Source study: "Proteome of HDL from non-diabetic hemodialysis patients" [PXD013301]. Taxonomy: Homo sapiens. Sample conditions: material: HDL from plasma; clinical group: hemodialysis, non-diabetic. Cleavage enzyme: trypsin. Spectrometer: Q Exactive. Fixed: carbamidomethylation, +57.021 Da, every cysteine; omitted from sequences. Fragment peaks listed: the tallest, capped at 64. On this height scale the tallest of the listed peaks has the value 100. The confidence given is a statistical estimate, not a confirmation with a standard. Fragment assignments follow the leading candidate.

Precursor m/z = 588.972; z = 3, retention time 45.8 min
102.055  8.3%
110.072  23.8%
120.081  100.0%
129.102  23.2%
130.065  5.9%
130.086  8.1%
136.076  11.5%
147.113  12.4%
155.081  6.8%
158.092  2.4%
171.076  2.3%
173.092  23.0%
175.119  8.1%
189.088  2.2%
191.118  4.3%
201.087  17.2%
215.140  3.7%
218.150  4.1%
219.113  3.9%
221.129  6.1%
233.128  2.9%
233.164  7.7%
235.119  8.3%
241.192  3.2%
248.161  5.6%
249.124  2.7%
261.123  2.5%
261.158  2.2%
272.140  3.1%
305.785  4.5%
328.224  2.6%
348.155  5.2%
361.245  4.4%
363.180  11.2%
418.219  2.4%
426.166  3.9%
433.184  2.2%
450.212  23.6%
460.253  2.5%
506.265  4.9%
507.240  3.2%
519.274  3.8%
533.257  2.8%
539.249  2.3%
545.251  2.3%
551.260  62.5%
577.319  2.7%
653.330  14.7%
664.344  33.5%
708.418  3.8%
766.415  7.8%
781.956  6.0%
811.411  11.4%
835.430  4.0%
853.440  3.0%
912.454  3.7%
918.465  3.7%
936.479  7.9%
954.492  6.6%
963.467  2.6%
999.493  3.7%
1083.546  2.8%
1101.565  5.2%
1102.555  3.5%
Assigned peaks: 175.119 (y1) | 363.180 (y3) | 450.212 (y4) | 551.260 (y5) | 664.344 (y6) | 811.411 (y7) | 912.454 (y8) | 999.493 (y9) | 506.265 (b4) | 653.330 (b5) | 766.415 (b6) | 853.440 (b7) | 954.492 (b8) | 1101.565 (b9) | 158.092 (y1-NH3) | 433.184 (y4-NH3) | 835.430 (b7-H2O) | 418.219 (b7-H2O(2+)) | 936.479 (b8-H2O) | 1083.546 (b9-H2O) | 171.076 (internal ST-H2O) | 189.088 (internal ST) | 215.140 (internal IT) | 221.129 (internal TF-CO) | 233.164 (internal FL-CO) | 249.124 (internal TF) | 261.158 (internal FL) | 426.166 (internal YDF) | 539.249 (internal YDFL) | 120.081 (Imm-F) | 136.076 (Imm-Y)
Interpretation: KVYDFLSTFITSGMR
Match confidence: secure
Modified residues: none
Chemical formula: C81H125N19O23S
Theoretical neutral mass: 1763.8916 Da
Backbone bonds with an ion: 10 of 14
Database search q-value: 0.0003
Protein: Phospholipid transfer protein (PLTP, P55058)
Observed mass: 1763.894 Da
Order not fixed by the main ion series: K1-D4, G13-M14